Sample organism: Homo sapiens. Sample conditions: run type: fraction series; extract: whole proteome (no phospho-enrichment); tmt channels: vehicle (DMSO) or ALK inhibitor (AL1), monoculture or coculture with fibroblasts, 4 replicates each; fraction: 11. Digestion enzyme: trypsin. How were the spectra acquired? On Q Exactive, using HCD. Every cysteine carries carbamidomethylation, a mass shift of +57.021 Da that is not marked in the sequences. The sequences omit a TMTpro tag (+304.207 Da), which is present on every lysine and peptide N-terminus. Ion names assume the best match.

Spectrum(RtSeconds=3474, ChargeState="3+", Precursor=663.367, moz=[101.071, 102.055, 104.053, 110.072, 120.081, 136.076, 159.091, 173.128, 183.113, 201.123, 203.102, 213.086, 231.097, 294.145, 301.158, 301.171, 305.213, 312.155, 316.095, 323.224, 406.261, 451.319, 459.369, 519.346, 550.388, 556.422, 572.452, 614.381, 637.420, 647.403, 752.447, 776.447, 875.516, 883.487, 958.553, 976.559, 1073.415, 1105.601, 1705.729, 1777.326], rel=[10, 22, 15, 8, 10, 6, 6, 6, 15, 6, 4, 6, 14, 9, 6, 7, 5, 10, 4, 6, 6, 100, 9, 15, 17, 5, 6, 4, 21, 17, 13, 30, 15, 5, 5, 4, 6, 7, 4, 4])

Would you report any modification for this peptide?
Negative.

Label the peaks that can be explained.
451.319 is y1 +K; 550.388 is y2 +V; 637.420 is y3 +S; 752.447 is y4 +D; 883.487 is y5 +M; 406.261 is b1 +T; 519.346 is b2 +L; 647.403 is b3 +Q; 776.447 is b4 +E; 875.516 is b5 +V; 976.559 is b6 +T; 1105.601 is b7 +E; 958.553 is b6-H2O; 173.128 is internal VT-CO; 183.113 is internal VT-H2O; 201.123 is internal VT; 203.102 is internal TE-CO; 213.086 is internal TE-H2O; 231.097 is internal TE; 101.071 is imm Q; 102.055 is imm E; 104.053 is imm M; 305.213 is tag ion

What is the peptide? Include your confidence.
TLQEVTEMDSVK (near certain, 99%)

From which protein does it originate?
Epiplakin (EPPK1, P58107), residues 2742 to 2753.

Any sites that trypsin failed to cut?
Count: 0.

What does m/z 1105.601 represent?
m/z 1105.601, ion b7, the first 7 residues (TLQEVTE), charge 1+.